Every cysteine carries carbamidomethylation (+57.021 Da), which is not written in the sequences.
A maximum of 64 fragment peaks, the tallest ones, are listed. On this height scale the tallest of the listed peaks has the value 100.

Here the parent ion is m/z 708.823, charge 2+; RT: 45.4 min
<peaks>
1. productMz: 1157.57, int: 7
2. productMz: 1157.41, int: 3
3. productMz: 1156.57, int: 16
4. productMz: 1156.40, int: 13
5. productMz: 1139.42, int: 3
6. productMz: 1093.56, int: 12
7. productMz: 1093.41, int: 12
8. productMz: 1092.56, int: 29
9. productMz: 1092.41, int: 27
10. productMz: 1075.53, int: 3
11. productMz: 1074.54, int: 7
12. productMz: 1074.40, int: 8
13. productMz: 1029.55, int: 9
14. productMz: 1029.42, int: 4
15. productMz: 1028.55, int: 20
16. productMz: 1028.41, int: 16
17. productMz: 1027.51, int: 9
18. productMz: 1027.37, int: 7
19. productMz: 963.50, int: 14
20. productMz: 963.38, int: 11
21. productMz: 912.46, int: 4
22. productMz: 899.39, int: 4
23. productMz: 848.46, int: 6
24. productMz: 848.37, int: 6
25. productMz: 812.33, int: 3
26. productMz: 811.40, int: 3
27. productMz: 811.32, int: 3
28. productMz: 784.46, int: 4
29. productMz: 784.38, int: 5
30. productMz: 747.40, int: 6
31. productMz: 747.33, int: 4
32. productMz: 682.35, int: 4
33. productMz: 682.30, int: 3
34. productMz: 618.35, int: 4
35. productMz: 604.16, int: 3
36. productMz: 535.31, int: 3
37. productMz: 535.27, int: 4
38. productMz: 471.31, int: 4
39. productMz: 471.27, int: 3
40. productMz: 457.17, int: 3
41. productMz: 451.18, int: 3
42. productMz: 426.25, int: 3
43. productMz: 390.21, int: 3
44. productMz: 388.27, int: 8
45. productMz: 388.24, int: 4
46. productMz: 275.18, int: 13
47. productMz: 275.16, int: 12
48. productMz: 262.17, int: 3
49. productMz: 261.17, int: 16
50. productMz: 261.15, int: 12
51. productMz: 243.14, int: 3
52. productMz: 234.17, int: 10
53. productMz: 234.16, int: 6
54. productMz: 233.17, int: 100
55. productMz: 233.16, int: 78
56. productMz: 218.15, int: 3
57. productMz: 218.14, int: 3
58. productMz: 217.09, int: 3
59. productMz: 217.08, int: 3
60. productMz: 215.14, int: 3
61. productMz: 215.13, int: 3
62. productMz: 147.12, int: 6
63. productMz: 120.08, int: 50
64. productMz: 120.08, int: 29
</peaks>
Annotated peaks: 147.12: y1 +K; 218.15: y2 +A; 275.18: y3 +G; 388.27: y4 +I; 535.27: y5 +M[Oxidation]; 682.35: y6 +M[Oxidation]; 811.32: y7 +E; 912.46: y8 +T; 1027.51: y9 +D; 1156.57: y10 +E; 261.17: b2 +FI; 390.21: b3 +E; 1029.42: b8; 1139.42: y10-NH3; 243.14: b2-H2O; 233.17: a2; 1157.41: y10 isotope
Candidate peptides:
  FIEDTEM[Oxidation]M[Oxidation]IGAK, probability 0.99
Modifications: oxidation on M7 and oxidation on M8
Explained intensity: 30%
Backbone bonds with an ion: 10 of 11
Source protein: Sodium- and chloride-dependent neutral and basic amino acid transporter B(0+) (SLC6A14, Q9UN76)
Protein positions: 506-517
Taxon: Homo sapiens
Stretches of unproven order: F1-I2

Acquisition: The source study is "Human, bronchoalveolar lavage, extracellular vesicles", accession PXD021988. Origin (species): Homo sapiens. Sample conditions: material: bronchoalveolar lavage fluid; extract: large extracellular vesicles; clinical group: non-lung cancer control. The proteins underwent trypsin digestion. The peptides were measured on Orbitrap Fusion Lumos. Low-resolution MS/MS; allow 0.5 m/z on fragment masses.